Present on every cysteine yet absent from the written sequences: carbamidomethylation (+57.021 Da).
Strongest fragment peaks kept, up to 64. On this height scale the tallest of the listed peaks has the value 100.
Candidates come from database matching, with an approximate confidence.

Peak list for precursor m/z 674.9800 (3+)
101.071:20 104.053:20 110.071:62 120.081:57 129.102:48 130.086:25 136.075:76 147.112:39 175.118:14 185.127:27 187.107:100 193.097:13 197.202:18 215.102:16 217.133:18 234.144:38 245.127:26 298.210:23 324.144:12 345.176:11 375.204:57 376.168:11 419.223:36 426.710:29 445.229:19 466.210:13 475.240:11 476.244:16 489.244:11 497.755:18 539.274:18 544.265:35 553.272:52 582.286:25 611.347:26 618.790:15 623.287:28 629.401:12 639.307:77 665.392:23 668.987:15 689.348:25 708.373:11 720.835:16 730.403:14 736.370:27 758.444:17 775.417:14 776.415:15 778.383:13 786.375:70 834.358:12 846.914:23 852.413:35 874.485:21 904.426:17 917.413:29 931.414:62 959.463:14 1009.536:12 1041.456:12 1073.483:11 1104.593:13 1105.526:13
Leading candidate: DVDHRLPGSQMFGYGQSK with an M+1 precursor
Match confidence: 90%
Formula: C87H132N26O28S; Theoretical neutral mass: 2020.9425 Da; Bond coverage: 13 of 17; From protein: RNA-binding protein 6 (RBM6, P78332); Position in protein: 408-425; Protein's organism: Homo sapiens; Observed mass: 2021.918 Da (M+1 peak); Order not shown by the fragments: D1-V2, P7-S9, G15-Q16
Interpreted peaks: y1 at 147.112, y2 at 234.144, y4 at 419.223, y5 at 582.286, y6 at 639.307, y7 at 786.375, y8 at 917.413, y14++ at 778.383, y15++ at 846.914, y16++ at 904.426, b2 at 215.102, b5 at 623.287, b6 at 736.370, b9++ at 489.244, b10 at 1105.526, b10++ at 553.272, b11++ at 618.790, b13++ at 720.835, y1-H2O at 129.102, y1-NH3 at 130.086, y3-NH3 at 345.176, b9-H2O at 959.463, b10-H2O++ at 544.265, a2 at 187.107, a6 at 708.373, immonium Q at 101.071, immonium M at 104.053, immonium H at 110.071, immonium F at 120.081, immonium Y at 136.075

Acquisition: The analysed material came from Homo sapiens. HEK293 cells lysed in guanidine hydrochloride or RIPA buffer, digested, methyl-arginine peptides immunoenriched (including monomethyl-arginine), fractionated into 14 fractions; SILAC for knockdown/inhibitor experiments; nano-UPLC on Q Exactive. Experimental condition: strain: HEK293; material: cells; extract: total proteome; method: SILAC labelling; fraction: 12. Cleavage enzyme: trypsin. Fragmentation | HCD.